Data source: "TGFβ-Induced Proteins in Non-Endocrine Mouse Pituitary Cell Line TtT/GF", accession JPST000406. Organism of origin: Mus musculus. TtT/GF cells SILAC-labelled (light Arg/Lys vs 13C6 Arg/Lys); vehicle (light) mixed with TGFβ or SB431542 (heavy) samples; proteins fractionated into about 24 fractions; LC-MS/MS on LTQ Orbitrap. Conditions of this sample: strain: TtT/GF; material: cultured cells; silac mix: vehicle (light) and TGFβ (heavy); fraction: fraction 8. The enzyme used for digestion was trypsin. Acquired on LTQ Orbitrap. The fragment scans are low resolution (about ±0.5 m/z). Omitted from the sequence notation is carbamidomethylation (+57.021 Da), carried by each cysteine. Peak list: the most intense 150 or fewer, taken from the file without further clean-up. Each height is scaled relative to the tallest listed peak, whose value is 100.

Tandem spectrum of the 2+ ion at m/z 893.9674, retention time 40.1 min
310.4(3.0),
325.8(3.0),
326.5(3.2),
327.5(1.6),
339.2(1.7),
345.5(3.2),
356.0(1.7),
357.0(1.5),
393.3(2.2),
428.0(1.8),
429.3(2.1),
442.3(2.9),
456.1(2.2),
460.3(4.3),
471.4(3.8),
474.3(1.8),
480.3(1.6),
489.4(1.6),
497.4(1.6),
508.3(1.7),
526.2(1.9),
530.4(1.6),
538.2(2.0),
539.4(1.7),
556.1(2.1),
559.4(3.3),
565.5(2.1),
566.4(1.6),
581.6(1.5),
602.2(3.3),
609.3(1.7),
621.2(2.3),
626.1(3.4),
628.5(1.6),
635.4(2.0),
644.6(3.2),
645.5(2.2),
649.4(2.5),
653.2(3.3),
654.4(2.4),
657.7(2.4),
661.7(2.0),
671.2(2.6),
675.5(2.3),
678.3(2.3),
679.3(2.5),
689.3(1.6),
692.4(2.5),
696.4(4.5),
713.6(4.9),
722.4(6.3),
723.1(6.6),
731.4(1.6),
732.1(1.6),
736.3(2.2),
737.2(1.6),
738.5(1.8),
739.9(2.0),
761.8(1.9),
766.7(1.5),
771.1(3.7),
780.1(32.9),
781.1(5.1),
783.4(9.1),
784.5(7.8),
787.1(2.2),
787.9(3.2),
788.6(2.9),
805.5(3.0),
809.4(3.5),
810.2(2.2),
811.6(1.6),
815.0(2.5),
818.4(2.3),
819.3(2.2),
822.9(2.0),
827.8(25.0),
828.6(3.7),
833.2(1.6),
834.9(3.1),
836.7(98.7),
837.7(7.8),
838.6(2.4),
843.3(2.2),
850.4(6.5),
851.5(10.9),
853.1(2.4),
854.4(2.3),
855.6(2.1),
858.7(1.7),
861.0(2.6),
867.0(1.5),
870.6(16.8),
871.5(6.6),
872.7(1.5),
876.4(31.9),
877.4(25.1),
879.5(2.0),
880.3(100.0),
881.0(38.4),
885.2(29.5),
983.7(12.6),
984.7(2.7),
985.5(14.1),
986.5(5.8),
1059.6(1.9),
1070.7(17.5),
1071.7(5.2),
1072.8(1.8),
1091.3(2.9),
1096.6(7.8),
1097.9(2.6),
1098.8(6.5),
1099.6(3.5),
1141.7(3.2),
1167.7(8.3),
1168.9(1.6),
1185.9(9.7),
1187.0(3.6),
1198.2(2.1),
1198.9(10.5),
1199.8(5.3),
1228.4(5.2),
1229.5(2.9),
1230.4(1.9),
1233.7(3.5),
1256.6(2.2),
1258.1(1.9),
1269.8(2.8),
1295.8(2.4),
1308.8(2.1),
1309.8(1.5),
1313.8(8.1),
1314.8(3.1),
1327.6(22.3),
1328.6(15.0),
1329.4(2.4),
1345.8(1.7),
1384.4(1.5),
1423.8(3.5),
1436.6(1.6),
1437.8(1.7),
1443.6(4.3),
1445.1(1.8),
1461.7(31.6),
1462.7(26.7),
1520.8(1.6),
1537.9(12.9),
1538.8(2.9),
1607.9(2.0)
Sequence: LDSSAGASLSSDHVK[Label:13C(6)]PLP [99%]
PTMs: a heavy SILAC label on K15 | Elemental formula: C70[13C]6H125N21O28 | Calculated monoisotopic mass: 1785.9204 Da | Precursor mass error: -0.1 ppm | Matched intensity: 33% | Cleavages seen: 8 of 17
Annotation:
mz,ion
836.7,b17²⁺
780.1,y16²⁺ or b16²⁺
1461.7,b15
885.2,prec-H2O²⁺
1462.7,b15 M+1
1327.6,b14
1328.6,b14 M+1
985.5,y9
1167.7,y11-H2O
1313.8,y13
986.5,y9 M+1
696.4,y6
460.3,y4
602.2,b7
559.4,y5
1314.8,y13 M+1
442.3,y4-H2O
671.2,b8-H2O
1295.8,y13-H2O
1168.9,y11-H2O M+1